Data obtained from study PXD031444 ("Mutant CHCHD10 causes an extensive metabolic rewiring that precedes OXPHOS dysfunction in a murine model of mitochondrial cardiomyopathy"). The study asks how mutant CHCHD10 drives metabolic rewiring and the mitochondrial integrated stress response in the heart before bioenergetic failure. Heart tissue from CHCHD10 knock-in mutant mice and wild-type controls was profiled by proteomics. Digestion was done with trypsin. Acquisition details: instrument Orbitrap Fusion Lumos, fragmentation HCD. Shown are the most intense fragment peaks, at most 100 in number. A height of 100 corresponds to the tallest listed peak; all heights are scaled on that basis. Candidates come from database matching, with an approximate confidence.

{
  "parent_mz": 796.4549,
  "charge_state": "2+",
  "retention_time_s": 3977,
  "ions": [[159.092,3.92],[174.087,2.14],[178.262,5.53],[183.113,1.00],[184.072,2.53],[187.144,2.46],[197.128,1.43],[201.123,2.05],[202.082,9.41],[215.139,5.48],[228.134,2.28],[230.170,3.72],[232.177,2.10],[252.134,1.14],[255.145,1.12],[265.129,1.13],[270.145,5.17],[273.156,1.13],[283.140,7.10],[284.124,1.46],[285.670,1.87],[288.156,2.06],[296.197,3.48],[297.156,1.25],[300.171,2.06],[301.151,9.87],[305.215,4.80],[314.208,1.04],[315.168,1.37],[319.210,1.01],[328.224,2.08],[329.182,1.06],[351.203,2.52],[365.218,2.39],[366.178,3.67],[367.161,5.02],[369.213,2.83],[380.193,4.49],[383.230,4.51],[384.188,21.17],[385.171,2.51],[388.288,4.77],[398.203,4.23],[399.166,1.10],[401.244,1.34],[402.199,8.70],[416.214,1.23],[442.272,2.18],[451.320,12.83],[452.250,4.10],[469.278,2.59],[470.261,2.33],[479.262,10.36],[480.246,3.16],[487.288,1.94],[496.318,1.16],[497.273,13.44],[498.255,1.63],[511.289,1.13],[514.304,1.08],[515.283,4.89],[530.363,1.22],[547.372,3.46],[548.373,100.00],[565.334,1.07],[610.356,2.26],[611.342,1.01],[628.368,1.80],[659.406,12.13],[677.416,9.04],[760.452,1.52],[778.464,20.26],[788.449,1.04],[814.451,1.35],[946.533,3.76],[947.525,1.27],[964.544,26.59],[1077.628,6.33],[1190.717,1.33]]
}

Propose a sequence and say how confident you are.
NSVTLIWTEPK(tmtpro) (0.99)

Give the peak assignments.
y2 548.37 | y5 964.54 | b4-H2O 384.19 | y4 778.46 | b5-H2O 497.27 | y1 451.32 | y3-H2O 659.41 | b3 301.15 | b2 202.08 | y3 677.42 | b4 402.20 | b3-H2O 283.14 | y6 1077.63 | int. TL 215.14 | int. SVT-H2O 270.15 | b5 515.28 | whole tag 305.22 | immonium W 159.09 | y5-H2O 946.53 | int. VTL-H2O 296.20 | b2-H2O 184.07 | b4-NH3 385.17 | int. TL-CO 187.14 | b6-H2O 610.36 | a2 174.09 | int. TLI 328.22 | int. SVT 288.16 | int. IW 300.17 | int. VT 201.12 | a5 487.29 | b6 628.37 | b5-NH3 498.26 | y4-H2O 760.45 | b3-NH3 284.12 | int. TL-H2O 197.13 | b7 814.45 | y7 1190.72 | y5-NH3 947.53 | y2-H2O 530.36 | a3 273.16 | int. TLIW 514.30 | int. VTL 314.21 | b6-NH3 611.34 | int. VT-H2O 183.11

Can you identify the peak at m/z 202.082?
m/z 202.082 is due to b2, that is, the first 2 residues (NS), charge 1+.

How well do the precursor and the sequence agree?
Calculated m/z: 796.4544; error: +0.7 ppm.

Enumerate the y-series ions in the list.
y1, y2, y3, y4, y5, y6 and y7.

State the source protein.
Titin (Ttn, A2ASS6), residues 22077 to 22087.